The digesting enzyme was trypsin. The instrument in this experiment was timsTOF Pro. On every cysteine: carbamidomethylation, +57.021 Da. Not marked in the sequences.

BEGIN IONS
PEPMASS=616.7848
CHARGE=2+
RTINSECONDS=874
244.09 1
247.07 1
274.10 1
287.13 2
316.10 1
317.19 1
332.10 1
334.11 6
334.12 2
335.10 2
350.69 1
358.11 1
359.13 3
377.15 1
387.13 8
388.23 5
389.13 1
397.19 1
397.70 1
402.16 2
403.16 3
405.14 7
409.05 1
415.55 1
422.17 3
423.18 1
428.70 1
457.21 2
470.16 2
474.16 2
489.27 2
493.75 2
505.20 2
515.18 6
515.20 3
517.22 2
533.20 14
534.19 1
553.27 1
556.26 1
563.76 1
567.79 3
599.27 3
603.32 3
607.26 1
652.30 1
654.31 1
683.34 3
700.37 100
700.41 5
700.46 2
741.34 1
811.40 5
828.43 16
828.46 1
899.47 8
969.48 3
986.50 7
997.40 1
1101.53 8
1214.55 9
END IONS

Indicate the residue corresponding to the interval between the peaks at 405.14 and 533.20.
A difference of 128.06 is observed; it matches glutamine (Q), residue mass 128.06.

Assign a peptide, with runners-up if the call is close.
MDSAQPNTAAAR
Certainty: firm, 99%

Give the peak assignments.
247.07,b2
274.10,int. DSA
316.10,b3-H2O
317.19,y3
334.11,b3
350.69,y7^2+
387.13,b4-H2O
388.23,y4
402.16,int. DSAQ
405.14,b4
489.27,y5
493.75,y10^2+
505.20,a5
533.20,b5
603.32,y6
683.34,y7-NH3
700.37,y7
811.40,y8-NH3
828.43,y8
899.47,y9
969.48,y10-NH3
986.50,y10
1101.53,y11

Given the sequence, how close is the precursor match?
Since the calculated m/z is 616.7880, the error works out to -5.3 ppm.

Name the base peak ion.
The peak at m/z 700.37 is assigned to y7, which represents the last 7 residues (PNTAAAR), charge 1+.

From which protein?
DUF962 domain-containing protein (CCNA_03266, A0A0H3CEF9), residues 1 to 12.